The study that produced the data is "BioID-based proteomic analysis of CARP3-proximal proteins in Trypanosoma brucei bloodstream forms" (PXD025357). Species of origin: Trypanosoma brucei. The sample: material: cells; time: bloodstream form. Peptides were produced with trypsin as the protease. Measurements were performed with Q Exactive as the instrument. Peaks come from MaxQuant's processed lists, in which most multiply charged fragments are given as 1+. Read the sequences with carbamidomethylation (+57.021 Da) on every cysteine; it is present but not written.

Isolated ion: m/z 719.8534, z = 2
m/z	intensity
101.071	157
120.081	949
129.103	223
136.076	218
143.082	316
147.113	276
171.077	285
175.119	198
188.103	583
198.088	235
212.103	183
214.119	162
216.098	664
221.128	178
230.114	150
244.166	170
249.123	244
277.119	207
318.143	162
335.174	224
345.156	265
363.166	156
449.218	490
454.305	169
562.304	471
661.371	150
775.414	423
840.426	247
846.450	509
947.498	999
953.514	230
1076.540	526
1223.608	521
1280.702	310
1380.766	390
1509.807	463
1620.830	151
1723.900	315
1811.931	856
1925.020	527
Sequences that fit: {"NTFETANVINGMK": 0.99}
Molecular formula: C61H99N17O21S; Theoretical neutral mass: 1437.6922 Da; Error: +0.0 ppm; Matched intensity: 61%; Bonds covered: 10 of 12; Source protein: 60S ribosomal protein L17, putative (Tb10.61.2090, Q385T6); Position in protein: 28-40; Organism: Trypanosoma brucei
Peak annotations:
120.081	immonium F
129.103	y(1)-H2O
147.113	y(1)
188.103	a(2)
198.088	b(2)-H2O
214.119	int. NV
216.098	b(2)
221.128	int. TF-CO
249.123	int. TF
277.119	int. FE
335.174	y(3)
345.156	b(3)-H2O
363.166	b(3)
449.218	y(4)
562.304	y(5)
661.371	y(6)
775.414	y(7)
846.450	y(8)
947.498	y(9)
1076.540	y(10)
1223.608	y(11)